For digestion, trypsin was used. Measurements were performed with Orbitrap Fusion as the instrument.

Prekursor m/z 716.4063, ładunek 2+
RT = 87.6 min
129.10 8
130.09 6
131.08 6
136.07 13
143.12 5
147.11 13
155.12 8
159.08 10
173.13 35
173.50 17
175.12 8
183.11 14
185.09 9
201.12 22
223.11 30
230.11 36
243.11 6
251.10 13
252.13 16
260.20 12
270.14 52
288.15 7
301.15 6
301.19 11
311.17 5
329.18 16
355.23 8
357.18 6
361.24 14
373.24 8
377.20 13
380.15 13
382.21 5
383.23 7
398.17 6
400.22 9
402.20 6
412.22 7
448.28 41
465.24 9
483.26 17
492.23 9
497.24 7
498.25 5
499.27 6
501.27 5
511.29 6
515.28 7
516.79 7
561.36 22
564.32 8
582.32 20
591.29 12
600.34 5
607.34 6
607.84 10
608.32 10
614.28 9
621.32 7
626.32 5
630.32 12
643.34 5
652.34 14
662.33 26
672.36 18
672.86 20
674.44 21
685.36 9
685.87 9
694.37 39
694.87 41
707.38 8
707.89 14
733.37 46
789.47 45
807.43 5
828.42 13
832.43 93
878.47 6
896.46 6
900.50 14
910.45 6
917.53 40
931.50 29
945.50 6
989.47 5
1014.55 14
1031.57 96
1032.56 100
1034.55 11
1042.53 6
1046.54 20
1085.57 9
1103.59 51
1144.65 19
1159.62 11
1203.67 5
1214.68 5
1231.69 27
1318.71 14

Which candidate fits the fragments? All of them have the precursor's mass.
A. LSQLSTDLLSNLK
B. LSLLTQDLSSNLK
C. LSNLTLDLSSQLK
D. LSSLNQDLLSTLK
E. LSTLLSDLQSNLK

LSSLNQDLLSTLK (D). Tally of matched b and y ions: 6 for A, 5 for B, 5 for C, 16 for D and 5 for E.

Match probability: 99%
Assignments:
147.11 y1
260.20 y2
361.24 y3
448.28 y4
561.36 y5
674.44 y6
789.47 y7
917.53 y8
1031.57 y9
1144.65 y10
1231.69 y11
1318.71 y12
201.12 b2
288.15 b3
515.28 b5
643.34 b6
129.10 y1-H2O
130.09 y1-NH3
900.50 y8-NH3
1014.55 y9-NH3
564.32 y10-NH3++
607.34 y11-H2O++
607.84 y11-NH3++
183.11 b2-H2O
270.14 b3-H2O
383.23 b4-H2O
498.25 b5-NH3
626.32 b6-NH3
173.13 a2
707.89 parent-NH3++
357.18 int. QDL
402.20 int. SSLN